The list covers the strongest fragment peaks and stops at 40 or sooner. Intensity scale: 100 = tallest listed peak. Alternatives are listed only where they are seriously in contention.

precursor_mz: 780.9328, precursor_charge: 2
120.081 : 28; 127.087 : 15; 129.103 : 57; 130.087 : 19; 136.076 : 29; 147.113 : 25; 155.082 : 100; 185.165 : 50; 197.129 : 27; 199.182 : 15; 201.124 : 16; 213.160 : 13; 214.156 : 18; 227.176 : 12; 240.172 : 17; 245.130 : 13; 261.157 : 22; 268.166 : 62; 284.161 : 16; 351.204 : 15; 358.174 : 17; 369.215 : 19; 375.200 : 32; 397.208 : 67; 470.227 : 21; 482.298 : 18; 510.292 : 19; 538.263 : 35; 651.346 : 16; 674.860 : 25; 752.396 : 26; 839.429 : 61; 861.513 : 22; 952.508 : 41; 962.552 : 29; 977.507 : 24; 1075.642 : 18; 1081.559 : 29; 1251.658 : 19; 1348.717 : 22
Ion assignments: y1 = 147.11 | y2 = 261.16 | y3 = 375.20 | y4 = 538.26 | y5 = 651.35 | y6 = 752.40 | y7 = 839.43 | y8 = 952.51 | y9 = 1081.56 | y11 = 1251.66 | y12 = 1348.72 | y12(2+) = 674.86 | b2 = 213.16 | y1-18 = 129.10 | y1-17 = 130.09 | y3-17 = 358.17 | a2 = 185.17 | int(PG-28) = 127.09 | int(PG) = 155.08 | int(LS) = 201.12 | int(IPG) = 268.17 | int(PGLE) = 397.21 | int(PGLEL) = 510.29 | Y immonium = 136.08
Possible identities: {"VIPGLELSTLYNNK": "99%"}
Calculated monoisotopic mass: 1559.8559 Da | Explained intensity: 72% | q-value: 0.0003 | Neutral mass: 1559.851 Da

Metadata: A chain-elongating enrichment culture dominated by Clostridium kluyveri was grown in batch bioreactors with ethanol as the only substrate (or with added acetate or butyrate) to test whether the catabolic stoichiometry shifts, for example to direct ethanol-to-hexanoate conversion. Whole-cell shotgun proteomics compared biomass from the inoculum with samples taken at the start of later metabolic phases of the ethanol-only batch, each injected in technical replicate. Recorded for this sample: organism: Clostridium kluyveri-dominated enrichment culture; material: cell pellet; medium: mineral medium. Peptides were generated by digestion with trypsin. Spectra were recorded on Q Exactive using HCD fragmentation.